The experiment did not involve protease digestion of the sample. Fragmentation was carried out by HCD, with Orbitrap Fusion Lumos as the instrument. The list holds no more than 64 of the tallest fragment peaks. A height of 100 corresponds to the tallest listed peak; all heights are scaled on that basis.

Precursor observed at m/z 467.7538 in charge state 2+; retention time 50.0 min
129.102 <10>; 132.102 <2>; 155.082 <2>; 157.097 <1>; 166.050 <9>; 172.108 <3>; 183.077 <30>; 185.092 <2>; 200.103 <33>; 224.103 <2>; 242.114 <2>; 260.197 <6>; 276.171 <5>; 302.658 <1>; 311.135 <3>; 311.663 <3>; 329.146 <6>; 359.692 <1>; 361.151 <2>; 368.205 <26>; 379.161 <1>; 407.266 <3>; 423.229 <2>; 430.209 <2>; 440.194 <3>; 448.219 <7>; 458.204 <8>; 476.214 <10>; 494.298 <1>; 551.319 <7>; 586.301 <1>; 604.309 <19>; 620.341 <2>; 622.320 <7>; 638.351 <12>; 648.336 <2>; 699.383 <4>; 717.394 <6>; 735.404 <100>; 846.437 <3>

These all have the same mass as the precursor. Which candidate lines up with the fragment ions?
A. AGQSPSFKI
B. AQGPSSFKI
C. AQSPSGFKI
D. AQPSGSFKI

Candidate D.

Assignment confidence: 99%
Explained peaks: y1 (132.102), int PS-CO (157.097), a2 (172.108), b2-NH3 (183.077), int PS (185.092), b2 (200.103), int PSG-H2O (224.103), int PSG (242.114), y2 (260.197), int FK (276.171), int PSGS (329.146), y7-NH3^2 (359.692), y7^2 (368.205), int SGSF (379.161), y3 (407.266), y8-H2O^2 (423.229), int PSGSF (476.214), y4 (494.298), y5 (551.319), int PSGSFK (604.309), y6-H2O (620.341), y6 (638.351), y7-H2O (717.394), y7 (735.404), y8-NH3 (846.437)